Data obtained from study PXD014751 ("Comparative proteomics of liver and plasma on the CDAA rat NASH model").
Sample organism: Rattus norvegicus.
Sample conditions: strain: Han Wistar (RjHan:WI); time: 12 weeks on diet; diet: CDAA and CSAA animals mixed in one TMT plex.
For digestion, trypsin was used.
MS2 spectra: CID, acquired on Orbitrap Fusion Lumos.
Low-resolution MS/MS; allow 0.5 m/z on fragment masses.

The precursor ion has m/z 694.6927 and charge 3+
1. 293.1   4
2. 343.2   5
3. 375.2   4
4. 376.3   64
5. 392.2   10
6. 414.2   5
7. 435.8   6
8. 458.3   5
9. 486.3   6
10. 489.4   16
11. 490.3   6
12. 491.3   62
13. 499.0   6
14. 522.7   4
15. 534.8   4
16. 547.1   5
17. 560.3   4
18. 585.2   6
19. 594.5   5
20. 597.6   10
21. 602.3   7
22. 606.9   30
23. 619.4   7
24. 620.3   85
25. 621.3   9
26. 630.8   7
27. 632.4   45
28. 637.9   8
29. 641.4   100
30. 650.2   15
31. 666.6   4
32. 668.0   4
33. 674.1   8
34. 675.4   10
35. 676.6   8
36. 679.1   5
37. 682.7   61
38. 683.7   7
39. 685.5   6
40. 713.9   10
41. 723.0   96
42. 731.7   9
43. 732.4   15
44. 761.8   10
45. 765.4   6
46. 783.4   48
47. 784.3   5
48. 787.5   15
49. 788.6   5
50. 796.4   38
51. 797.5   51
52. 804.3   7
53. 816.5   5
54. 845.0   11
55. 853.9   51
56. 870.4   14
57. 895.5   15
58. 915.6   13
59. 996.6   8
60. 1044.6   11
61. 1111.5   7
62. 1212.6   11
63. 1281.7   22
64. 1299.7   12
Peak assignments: 641.4 (b(9)-H2O++), 723.0 (b(10)-H2O++), 620.3 (y(3)), 376.3 (y(1)), 491.3 (y(2)), 853.9 (b(12)++), 783.4 (y(4)), 796.4 (b(11)++), 606.9 (b(8)++), 1281.7 (b(9)-H2O), 895.5 (b(5)), 732.4 (b(4)), 650.2 (b(9)++), 787.5 (b(11)-H2O++), 870.4 (y(5)), 1299.7 (b(9)), 845.0 (b(12)-H2O++), 1212.6 (b(8)), 392.2 (y(4)++), 621.3 (y(3) M+1), 996.6 (b(6)), 1111.5 (b(7)), 602.3 (y(3)-H2O), 435.8 (y(5)++), 765.4 (y(4)-H2O), 499.0 (b(6)++), 486.3 (y(6)++), 594.5 (y(8)++), 343.2 (b(1)), 784.3 (y(4) M+1), 534.8 (y(7)-H2O++)
Peptide: (+229.16)-LFLEYTDTSYEDK(+229.16), probability 99%
Modifications: a TMT 6/10/11-plex tag on the N-terminus and a TMT 6/10/11-plex tag on K13
Chemical formula: C90[13C]8H146N16[15N]2O31
Theoretical neutral mass: 2081.0610 Da
Explained intensity: 68%
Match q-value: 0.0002